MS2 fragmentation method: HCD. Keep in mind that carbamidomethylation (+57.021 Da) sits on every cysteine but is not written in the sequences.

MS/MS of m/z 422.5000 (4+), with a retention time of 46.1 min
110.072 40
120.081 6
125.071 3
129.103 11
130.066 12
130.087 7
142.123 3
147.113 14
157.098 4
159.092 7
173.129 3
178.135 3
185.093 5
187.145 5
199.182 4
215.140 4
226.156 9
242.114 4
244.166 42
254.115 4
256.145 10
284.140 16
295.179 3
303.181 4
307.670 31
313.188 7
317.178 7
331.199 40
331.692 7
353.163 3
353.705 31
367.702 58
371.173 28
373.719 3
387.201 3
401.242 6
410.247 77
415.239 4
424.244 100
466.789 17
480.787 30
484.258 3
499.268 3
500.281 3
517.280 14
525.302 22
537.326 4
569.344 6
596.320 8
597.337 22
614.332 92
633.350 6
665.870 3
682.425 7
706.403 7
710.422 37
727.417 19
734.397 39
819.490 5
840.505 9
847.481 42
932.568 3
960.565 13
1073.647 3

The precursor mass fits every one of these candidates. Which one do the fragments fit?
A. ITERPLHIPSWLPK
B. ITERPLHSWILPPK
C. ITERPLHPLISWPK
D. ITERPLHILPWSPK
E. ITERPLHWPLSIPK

D
Match counts for b and y ions: 14 for A, 10 for B, 11 for C, 19 for D and 13 for E.

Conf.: 0.99
Fragment assignments: b7 2+ = 424.244, y5 = 614.332, b7 = 847.481, y2 = 244.166, y3 = 331.199, imm. H = 110.072, b6 = 710.422, y5 2+ = 307.670, b8 2+ = 480.787, int PWS = 371.173, y13 3+ = 525.302, b5 = 597.337, y6 = 727.417, int PW = 284.140, y4 = 517.280, y1 = 147.113, b8 = 960.565, y1-H2O = 129.103, int PW-CO = 256.145, y2-H2O = 226.156, y7 = 840.505, y5-H2O = 596.320, a6 = 682.425, y3-H2O = 313.188, y1-NH3 = 130.087, imm. W = 159.092, a5 = 569.344, a2 = 187.145, int SP = 185.093, a7 = 819.490, b9 2+ = 537.326, b2 = 215.140, b7-H2O 2+ = 415.239, y3-H2O 2+ = 157.098, int LPWS = 484.258, int TER = 387.201, int PWS-H2O = 353.163, y4-H2O = 499.268, b4 = 500.281, b9 = 1073.647, a8 = 932.568